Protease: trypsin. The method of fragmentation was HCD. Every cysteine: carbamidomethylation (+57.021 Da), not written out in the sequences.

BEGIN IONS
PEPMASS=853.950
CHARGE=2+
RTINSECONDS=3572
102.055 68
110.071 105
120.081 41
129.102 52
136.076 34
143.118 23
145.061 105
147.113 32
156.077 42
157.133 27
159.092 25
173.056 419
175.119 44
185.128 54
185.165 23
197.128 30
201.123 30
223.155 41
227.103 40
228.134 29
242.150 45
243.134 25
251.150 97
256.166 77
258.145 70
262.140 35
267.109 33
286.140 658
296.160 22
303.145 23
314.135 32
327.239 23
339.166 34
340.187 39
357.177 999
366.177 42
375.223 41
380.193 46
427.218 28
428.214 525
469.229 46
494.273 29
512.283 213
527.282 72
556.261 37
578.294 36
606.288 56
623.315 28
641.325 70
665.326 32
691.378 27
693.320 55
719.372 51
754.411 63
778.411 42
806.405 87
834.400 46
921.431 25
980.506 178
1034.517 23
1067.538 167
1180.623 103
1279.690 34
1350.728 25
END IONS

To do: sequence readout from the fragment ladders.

Precursor at m/z 853.950 and 2+, hence neutral mass 1705.885 Da.

Here is the y series, read from the C-terminus and starting from water plus a proton (19.018):
y1 147.113: +128.095 = K
y2 262.140: +115.027 = D
y3 375.223: +113.083 = L/I
y4 512.283: +137.060 = H
y5 641.325: +129.042 = E
y6 754.411: +113.086 = L/I
y8 980.506: +226.095 = a gap that could be E + P
y9 1067.538: +87.032 = S
y10 1180.623: +113.085 = L/I
y11 1279.690: +99.067 = V
y12 1350.728: +71.038 = A
MH+ exceeds the last y ion by 356.16, corresponding to a gap that this step does not resolve

The b-ion series, read from the N-terminus, with a start of 1.007 (one proton):
b ion 173.056: +172.049 = a gap that could be D + G
b ion 286.140: +113.084 = L/I
b ion 357.177: +71.037 = A
b ion 428.214: +71.037 = A
b ion 527.282: +99.068 = V

Result: (172.049 Da)LAAVLS(226.095 Da)LEHLDK, incomplete where a mass is shown. Each L may be isoleucine.

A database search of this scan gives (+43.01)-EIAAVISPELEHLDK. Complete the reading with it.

Gap 172.049 -> (+43.01)-E (172.048)
Gap 226.095 -> PE (226.095)
The whole peptide comes to 1705.889 Da, against 1705.885 measured.

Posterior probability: 99%
Fragment ions:
102.055	imm E
110.071	imm H
129.102	y1-H2O
145.061	a1
147.113	y1
157.133	IA-CO internal
173.056	b1
185.128	IA internal
201.123	IS internal
223.155	HL-CO internal
227.103	PE internal
242.150	AAV internal
243.134	EL internal
251.150	HL internal
256.166	IAA internal
258.145	a2
262.140	y2
267.109	EH internal
286.140	b2
314.135	SPE internal
339.166	b3-H2O
340.187	PEL internal
357.177	b3
366.177	HLD internal
375.223	y3
380.193	LEH internal
427.218	ISPE internal
428.214	b4
469.229	PELE internal
494.273	y4-H2O
512.283	y4
527.282	b5
606.288	PELEH internal
623.315	y5-H2O
641.325	y5
719.372	PELEHL internal
754.411	y6
980.506	y8
1067.538	y9
1180.623	y10
1279.690	y11
1350.728	y12